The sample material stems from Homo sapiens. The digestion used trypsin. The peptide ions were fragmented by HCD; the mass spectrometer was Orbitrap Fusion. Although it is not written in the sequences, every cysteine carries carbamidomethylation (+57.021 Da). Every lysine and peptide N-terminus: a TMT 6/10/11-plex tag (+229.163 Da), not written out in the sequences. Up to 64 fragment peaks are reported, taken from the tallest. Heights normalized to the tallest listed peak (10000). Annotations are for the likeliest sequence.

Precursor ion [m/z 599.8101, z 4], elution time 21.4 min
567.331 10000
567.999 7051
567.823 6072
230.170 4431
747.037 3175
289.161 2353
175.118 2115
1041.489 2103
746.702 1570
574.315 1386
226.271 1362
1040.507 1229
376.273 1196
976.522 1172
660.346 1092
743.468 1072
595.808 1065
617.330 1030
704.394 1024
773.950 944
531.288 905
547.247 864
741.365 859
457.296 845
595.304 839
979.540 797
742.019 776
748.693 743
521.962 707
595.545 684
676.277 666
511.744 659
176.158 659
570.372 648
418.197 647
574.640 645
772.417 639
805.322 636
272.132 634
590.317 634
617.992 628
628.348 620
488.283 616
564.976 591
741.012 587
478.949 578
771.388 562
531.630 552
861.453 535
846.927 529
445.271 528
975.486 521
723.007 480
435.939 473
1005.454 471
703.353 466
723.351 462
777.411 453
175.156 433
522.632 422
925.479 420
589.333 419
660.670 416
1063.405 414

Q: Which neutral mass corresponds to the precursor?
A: Using (m/z − 1.00728) × 4, the mass is 2395.211 Da.

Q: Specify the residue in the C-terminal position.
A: R = arginine.

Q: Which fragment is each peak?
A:
ion	m/z
y1	175.118
y2	289.161
y3	418.197
y4	547.247
y5	676.277
y6	805.322
y8	1063.405
b5³⁺	445.271
b6³⁺	488.283
b7³⁺	531.288
b8³⁺	574.315
b9²⁺	925.479
b9³⁺	617.330
b10³⁺	660.346
b11³⁺	703.353
b12³⁺	741.365
y2-NH3	272.132
precursor-H2O⁴⁺	595.304
precursor-NH3⁴⁺	595.545
intact tag	230.170

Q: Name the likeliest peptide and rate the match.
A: MKKEEEEEEEENR
Probability: 99%
Not ruled out: nothing close

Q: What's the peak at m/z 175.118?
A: m/z 175.118 is assigned as y1, that is, the last residue (R), charge 1+.

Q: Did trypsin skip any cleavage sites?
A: Yes; the enzyme missed 2, after K2 and K3.

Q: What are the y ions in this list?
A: y1, y2, y3, y4, y5, y6 and y8.